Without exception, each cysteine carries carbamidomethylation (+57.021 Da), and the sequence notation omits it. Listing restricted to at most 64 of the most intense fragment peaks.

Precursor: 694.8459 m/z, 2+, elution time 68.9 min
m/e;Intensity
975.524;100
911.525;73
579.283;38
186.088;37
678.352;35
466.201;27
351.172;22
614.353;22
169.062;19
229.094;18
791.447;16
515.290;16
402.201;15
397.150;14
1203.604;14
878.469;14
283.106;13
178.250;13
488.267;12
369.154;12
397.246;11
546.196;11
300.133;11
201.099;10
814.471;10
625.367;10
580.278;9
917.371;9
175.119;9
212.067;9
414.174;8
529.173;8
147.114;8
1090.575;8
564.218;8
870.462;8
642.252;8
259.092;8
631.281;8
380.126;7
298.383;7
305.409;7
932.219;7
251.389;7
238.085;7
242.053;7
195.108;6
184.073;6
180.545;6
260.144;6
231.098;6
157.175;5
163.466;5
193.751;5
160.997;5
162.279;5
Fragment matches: 975.524 y9; 911.525 y9-64; 579.283 y5; 186.088 b2; 678.352 y6; 466.201 y4; 351.172 y3; 614.353 y6-64; 169.062 b2-17; 229.094 internal-NN; 791.447 y7; 402.201 y4-64; 397.150 b4-17; 1203.604 y11; 878.469 y8; 283.106 b3-17; 488.267 y9^2; 397.246 internal-PSLV; 300.133 b3; 201.099 internal-NN-28; 814.471 y8-64; 414.174 b4; 147.114 y1
Likeliest peptide: GQNNPSLVIDGM[Oxidation]K
Assignment confidence: firm
Modifications: oxidation on M12; Precursor mass error: +0.5 ppm; Intensity explained: 68%; Measured neutral mass: 1387.677 Da; Residues the ladder does not order: G1-Q2, G11-M12

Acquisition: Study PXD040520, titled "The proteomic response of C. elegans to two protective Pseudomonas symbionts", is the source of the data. organism=Caenorhabditis elegans. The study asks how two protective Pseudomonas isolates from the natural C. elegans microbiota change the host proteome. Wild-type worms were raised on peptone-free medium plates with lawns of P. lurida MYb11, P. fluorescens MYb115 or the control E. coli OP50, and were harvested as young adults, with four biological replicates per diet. Recorded for this sample: material: whole body; genotype: wild type; treatment: Pseudomonas lurida MYb11; time: 12 h post L4 (young adult); medium: peptone-free medium plates. The protein sample was treated with trypsin for digestion. Acquisition: HCD on Orbitrap Fusion Lumos.